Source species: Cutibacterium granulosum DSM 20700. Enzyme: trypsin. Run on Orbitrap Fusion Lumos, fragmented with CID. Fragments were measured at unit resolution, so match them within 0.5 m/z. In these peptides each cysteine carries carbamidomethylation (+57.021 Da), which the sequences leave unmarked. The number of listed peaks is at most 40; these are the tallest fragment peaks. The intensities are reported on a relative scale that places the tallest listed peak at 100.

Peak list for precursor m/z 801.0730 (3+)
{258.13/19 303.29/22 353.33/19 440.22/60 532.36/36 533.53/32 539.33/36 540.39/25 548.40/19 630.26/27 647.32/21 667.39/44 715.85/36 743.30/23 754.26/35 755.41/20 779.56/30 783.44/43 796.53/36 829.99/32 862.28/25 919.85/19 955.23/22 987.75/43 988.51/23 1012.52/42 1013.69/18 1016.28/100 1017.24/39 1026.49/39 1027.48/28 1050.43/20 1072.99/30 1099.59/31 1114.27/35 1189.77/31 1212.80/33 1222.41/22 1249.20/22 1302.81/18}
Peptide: AADLGSDIKEVLYTEEQVHQR, firm, 99%
Mods: none | Formula: C103H165N29O37 | Precursor mass error: +2.1 ppm | Share of listed intensity explained: 56% | Backbone bonds with an ion: 14 of 20 | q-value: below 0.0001 | Species: Cutibacterium granulosum
Annotated peaks: y(17)²⁺ (1016.28), y(3) (440.22), y(5) (667.39), y(16)²⁺ (987.75), y(8) (1026.49), y(6) (796.53), y(4) (539.33), b(20)²⁺ (1114.27), b(12) (1212.80), y(13)²⁺ (829.99), b(11) (1099.59), y(9) (1189.77), y(18)²⁺ (1072.99), y(8) isotope (1027.48), b(7) (630.26), b(8) (743.30), y(2) (303.29), b(19)²⁺ (1050.43), b(3) (258.13), y(10) (1302.81)